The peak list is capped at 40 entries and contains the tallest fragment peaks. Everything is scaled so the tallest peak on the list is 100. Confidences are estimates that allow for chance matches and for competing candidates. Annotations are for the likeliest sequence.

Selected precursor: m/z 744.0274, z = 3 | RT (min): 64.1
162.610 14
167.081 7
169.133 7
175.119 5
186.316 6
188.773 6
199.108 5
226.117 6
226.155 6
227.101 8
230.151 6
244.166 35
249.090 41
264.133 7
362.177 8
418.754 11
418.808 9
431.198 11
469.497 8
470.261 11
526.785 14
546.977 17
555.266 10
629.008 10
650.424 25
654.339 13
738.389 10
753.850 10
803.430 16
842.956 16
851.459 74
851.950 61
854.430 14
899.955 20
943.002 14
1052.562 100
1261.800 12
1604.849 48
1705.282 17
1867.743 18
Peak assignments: 244.166 y2+, 470.261 y4+, 654.339 y6+, 1052.562 y10+, 526.785 y10++, 1604.849 y15+, 851.459 y16++, 249.090 b2+, 362.177 b3+, 226.155 y2-H2O+, 431.198 b4-H3PO4+, 199.108 PT internal, 227.101 PE internal, 230.151 TK internal
Likeliest peptide: M[Oxidation]TIS[Phospho]PPPETKPTLSPSPEPK, very likely
Mods: oxidation on M1 and phosphorylation on S4
Chemical formula: C95H157N22O35PS
Monoisotopic mass: 2229.0640 Da
Explained intensity: 51%
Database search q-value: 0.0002
Protein: Uncharacterized protein LOC113116427 (LOC113116427, A0A6P6R3P4)
Precursor neutral mass: 2229.060 Da

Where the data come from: Material from Carassius carassius was analysed. Sample conditions: material: brain; extract: phosphopeptides (TiO2 enrichment). The protease here was trypsin. Instrument used: Q Exactive.